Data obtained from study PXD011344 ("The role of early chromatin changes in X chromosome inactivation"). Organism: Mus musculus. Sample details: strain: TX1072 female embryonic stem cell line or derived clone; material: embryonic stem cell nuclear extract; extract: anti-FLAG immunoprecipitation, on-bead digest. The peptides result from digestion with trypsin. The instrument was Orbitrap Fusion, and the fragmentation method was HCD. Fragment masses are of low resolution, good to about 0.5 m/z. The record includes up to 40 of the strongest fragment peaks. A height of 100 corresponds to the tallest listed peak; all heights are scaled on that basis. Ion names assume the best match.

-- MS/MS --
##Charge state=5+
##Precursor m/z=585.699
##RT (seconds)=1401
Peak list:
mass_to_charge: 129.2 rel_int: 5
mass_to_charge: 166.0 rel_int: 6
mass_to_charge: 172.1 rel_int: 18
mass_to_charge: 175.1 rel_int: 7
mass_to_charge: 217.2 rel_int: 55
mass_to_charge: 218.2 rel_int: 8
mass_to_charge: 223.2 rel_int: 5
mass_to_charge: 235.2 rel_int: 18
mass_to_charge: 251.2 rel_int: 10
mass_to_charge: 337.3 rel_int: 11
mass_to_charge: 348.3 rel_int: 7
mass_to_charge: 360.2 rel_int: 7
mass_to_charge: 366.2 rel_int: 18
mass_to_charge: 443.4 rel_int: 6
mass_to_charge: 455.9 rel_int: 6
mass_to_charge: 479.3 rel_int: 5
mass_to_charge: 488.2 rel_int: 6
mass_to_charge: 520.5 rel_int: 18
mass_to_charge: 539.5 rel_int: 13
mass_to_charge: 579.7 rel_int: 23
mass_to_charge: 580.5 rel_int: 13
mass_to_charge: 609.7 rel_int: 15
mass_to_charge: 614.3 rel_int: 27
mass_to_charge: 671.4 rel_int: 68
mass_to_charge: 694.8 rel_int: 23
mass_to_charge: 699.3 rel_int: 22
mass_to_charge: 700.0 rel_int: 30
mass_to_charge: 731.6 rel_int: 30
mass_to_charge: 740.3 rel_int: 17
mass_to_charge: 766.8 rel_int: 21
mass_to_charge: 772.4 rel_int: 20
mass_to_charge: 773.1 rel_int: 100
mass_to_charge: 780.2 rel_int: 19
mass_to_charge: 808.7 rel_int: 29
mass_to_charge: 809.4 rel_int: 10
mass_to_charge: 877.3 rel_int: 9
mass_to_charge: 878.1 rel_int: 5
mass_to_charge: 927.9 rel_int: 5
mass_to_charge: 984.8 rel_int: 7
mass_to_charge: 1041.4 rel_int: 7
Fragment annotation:
y1 175.1
y6++ 337.3
y8++ 443.4
y11++ 614.3
y13++ 731.6
y13+++ 488.2
y14++ 780.2
y14+++ 520.5
y15++ 808.7
y15+++ 539.5
y16++ 877.3
y17++ 927.9
y18++ 984.8
y19++ 1041.4
y19+++ 694.8
y20+++ 740.3
b3 360.2
b8++ 479.3
a2 217.2
Best match: MIDLHPHLNTHGPPHTLQPDRASPSR
Posterior probability: 99%
Elemental formula: C126H198N42O37S
Calculated monoisotopic mass: 2923.4624 Da
Share of listed intensity explained: 41%
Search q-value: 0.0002
Residues the ladder does not order: M1-D3, L4-P6, P14-H15, T16-Q18, P19-D20, R21-S25